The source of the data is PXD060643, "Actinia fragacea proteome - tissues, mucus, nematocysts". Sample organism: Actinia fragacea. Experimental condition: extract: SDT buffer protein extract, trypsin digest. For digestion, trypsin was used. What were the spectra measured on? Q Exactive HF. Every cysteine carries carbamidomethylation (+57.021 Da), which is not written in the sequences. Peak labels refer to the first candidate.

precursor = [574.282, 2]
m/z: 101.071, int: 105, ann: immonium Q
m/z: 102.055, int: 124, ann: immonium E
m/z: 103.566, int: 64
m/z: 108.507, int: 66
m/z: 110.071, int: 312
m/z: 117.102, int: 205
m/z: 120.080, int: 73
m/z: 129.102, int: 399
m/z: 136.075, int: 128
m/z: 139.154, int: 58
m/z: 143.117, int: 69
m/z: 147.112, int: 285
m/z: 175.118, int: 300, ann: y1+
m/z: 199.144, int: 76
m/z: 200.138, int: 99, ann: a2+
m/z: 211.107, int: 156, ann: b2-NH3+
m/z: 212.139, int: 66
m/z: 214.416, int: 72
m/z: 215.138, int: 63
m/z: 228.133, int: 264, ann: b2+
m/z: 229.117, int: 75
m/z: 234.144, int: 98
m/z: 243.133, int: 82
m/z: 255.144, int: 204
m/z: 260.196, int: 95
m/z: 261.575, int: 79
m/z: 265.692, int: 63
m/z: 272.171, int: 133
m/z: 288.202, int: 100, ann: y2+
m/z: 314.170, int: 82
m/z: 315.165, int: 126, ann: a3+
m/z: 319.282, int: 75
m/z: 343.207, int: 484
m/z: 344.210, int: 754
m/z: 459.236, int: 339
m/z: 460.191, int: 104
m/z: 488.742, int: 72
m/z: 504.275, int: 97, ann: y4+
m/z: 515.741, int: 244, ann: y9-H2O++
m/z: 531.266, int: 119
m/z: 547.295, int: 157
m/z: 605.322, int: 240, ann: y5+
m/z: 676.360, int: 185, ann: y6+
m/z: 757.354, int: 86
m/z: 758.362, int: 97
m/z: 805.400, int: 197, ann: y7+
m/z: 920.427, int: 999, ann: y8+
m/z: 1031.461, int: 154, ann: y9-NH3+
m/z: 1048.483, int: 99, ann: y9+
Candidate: VQDEATSELR
Reliability: confident
Explained intensity: 40%
Cleavages seen: 8 of 9
Source protein: Shootin-1-like isoform X1 (LOC116308419, A0A6P8J4T2)
Residues the ladder does not order: S7-E8